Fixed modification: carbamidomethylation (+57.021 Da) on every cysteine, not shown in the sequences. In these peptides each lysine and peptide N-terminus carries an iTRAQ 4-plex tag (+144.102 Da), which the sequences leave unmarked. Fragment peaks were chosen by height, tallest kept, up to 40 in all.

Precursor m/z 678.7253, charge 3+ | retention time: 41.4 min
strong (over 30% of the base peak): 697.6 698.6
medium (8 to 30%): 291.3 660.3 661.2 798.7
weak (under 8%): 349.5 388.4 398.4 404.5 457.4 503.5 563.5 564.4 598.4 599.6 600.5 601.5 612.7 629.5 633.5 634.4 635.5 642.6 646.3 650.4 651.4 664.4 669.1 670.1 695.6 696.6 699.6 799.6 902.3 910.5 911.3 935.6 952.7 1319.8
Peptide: RKS(+79.97)LVM(+15.99)HTPPVLK (very likely); else RKSLVM(+15.99)HT(+79.97)PPVLK (long shot)
Same sequence; the site is what is uncertain.
Mods: phosphorylation on S3 and oxidation on M6; Formula: C80[13C]9H157N23[15N]3O23PS; Calculated mass: 2033.1586 Da; Explained intensity: 65%; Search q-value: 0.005; From protein: Proliferation marker protein Ki-67 (MKI67, P46013); Location: 536-548; Species: Homo sapiens; Residues the ladder does not order: R1-V5, M6-H7
Annotated peaks under the best match:
291.3: y_1
349.5: y_5^2
404.5: y_2
503.5: y_3
642.6: b_3-H3PO4
660.3: b_8-H2O^2
669.1: b_9-H3PO4^2
697.6: y_5
698.6: y_5 iso1
798.7: y_6
799.6: y_6 iso1
952.7: b_5
1319.8: b_8-H2O

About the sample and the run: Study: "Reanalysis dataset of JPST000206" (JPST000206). Sample organism: Homo sapiens. Sample conditions: strain: HCT116; material: cells; extract: IMAC phosphopeptide enrichment; itraq mix: metastatic clone (116, 117) and non-metastatic parent clone (114, 115). Peptides were produced with trypsin as the protease. The instrument was LTQ Orbitrap Velos. Fragment tolerance: 0.5 m/z.